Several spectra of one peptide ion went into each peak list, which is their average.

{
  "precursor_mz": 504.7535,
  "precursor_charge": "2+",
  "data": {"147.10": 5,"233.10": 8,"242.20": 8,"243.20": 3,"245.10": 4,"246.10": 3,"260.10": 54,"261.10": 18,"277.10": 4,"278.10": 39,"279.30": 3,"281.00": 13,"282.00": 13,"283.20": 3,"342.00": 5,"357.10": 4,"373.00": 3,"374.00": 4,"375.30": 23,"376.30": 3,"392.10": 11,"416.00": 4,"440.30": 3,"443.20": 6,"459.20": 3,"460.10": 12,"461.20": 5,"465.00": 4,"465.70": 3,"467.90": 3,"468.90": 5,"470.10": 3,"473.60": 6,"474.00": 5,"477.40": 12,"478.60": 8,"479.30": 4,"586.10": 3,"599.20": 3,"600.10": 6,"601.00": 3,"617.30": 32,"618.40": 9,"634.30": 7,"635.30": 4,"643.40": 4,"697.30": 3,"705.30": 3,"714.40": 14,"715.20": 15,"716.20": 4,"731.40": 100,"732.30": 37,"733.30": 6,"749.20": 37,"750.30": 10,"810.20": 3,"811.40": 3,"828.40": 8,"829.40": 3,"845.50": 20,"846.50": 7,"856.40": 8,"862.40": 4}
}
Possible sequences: {"YNNIEDLK": "99%"}
Mods: none
Elemental formula: C44H69N11O16
Share of listed intensity explained: 64%
Cleavages seen: 6 of 7
Source protein: Ornithine aminotransferase car2 (car2, Q9P7L5)
Location: 190-197
Organism: Schizosaccharomyces pombe
What each peak is: 147.10 = y1, 242.20 = y2-H2O, 260.10 = y2 or b2-H2O, 278.10 = b2, 375.30 = y3, 376.30 = y3 iso1, 392.10 = b3, 617.30 = y5, 618.40 = y5 iso1, 634.30 = b5, 714.40 = y6-NH3, 731.40 = y6, 732.30 = y6 iso1, 749.20 = b6, 750.30 = b6 iso1, 828.40 = y7-NH3, 829.40 = y7-NH3 iso1, 845.50 = y7, 846.50 = y7 iso1, 862.40 = b7

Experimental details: The material is from Schizosaccharomyces pombe. The technique used to fragment the peptides was CID. Low-resolution MS/MS; allow 0.5 m/z on fragment masses.